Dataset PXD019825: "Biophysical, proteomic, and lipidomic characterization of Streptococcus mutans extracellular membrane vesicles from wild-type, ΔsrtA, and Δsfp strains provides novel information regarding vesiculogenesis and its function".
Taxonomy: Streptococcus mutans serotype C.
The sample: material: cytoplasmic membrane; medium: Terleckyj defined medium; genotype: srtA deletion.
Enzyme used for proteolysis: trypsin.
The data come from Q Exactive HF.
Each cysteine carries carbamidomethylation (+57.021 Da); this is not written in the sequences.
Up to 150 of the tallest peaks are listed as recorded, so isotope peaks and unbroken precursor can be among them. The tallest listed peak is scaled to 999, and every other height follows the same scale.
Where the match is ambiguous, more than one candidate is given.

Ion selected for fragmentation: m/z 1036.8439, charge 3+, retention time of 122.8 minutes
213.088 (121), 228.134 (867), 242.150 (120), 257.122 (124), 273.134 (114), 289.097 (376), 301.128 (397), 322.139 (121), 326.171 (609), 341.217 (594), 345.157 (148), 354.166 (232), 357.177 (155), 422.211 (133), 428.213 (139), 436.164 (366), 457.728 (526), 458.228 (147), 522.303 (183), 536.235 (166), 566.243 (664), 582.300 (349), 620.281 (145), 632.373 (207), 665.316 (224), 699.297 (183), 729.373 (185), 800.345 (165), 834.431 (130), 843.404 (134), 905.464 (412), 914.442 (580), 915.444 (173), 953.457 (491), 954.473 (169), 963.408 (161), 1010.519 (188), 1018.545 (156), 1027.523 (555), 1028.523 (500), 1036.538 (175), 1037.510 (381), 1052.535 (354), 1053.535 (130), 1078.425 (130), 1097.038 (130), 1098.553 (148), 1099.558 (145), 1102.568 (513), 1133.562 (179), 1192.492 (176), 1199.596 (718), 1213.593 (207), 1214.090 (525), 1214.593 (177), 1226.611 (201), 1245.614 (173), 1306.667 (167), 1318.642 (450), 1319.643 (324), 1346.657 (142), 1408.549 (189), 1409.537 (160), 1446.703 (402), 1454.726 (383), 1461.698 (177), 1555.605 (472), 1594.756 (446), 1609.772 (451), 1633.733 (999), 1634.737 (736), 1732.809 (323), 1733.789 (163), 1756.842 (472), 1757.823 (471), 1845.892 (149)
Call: ALCQFISYAGQIFYQGQDIASDSIKER
Estimated probability: 0.90
Formula: C138H210N36O44S
Mass error: +2.5 ppm
Share of listed intensity explained: 16%
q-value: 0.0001
Order not shown by the fragments: A1-C3, Q4-F5, I6-I12, G16-Q17, S21-D22, S23-R27
Labelled peaks: b3 = 345.157, b5 = 620.281, y5 = 632.373, y6-H2O = 729.373, y7 = 834.431, y8 = 905.464, y9 = 1018.545, y10 = 1133.562, y12 = 1318.642, y12 iso1 = 1319.643, y13 = 1446.703, y14 = 1609.772, y15 = 1756.842
Likely also present: VQLVGDDFFVTNTDYLAR, 2+, precursor 1037.01. Ions: b2 = 228.134, b3 = 341.217, y4 = 522.303, y8 = 953.457, y9 = 1052.535, y10 = 1199.596, y11 = 1346.657, y12 = 1461.698, y14 = 1633.733, y15 = 1732.809, y16 = 1845.892